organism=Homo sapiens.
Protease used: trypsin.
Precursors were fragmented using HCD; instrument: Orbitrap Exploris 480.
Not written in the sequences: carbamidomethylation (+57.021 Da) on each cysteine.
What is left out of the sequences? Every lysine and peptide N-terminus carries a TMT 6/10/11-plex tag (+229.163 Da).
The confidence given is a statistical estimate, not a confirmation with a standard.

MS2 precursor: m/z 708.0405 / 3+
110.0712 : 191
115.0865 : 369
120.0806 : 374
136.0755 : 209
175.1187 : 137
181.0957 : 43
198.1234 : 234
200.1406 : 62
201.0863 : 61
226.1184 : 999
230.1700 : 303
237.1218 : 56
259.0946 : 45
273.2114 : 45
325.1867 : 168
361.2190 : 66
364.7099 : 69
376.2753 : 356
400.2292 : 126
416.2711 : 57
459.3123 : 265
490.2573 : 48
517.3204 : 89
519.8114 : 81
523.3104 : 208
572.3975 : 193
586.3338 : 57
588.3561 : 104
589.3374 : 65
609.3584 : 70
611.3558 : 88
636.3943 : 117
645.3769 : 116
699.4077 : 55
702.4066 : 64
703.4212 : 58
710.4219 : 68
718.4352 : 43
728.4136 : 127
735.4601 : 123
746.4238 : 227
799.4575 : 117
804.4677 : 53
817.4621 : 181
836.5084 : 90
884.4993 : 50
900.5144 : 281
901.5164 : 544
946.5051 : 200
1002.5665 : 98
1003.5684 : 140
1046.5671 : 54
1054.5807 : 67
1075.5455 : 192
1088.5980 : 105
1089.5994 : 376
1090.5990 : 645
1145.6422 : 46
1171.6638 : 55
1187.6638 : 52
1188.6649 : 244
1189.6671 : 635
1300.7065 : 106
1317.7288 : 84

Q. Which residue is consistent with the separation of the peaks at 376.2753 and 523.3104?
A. The difference is 147.0351, which corresponds to methionine (M) with oxidation, residue mass 147.0354.

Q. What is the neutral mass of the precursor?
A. Neutral mass: 2121.100 Da; formula: (m/z − 1.00728) × 3.

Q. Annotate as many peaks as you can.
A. 376.2753 is y1 +K, 523.3104 is y2 +M(ox), 636.3943 is y3 +I, 799.4575 is y4 +Y, 400.2292 is y4 2+, 900.5144 is y5 +T, 416.2711 is b2 +SV, 517.3204 is b3 +T, 588.3561 is b4 +A, 645.3769 is b5 +G, 746.4238 is b6 +T, 817.4621 is b7 +A, 946.5051 is b8 +E, 1075.5455 is b9 +E, 459.3123 is y2-CH4SO, 572.3975 is y3-CH4SO, 735.4601 is y4-CH4SO, 836.5084 is y5-CH4SO, 728.4136 is b6-H2O, 120.0806 is immonium F, 136.0755 is immonium Y, 230.1700 is tag ion

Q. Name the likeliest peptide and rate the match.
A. SVTAGTAEEFTYIM(ox)K (prob. 99%)

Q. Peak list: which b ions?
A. b2, b3, b4, b5, b6, b7, b8 and b9.

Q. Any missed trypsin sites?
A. It has none.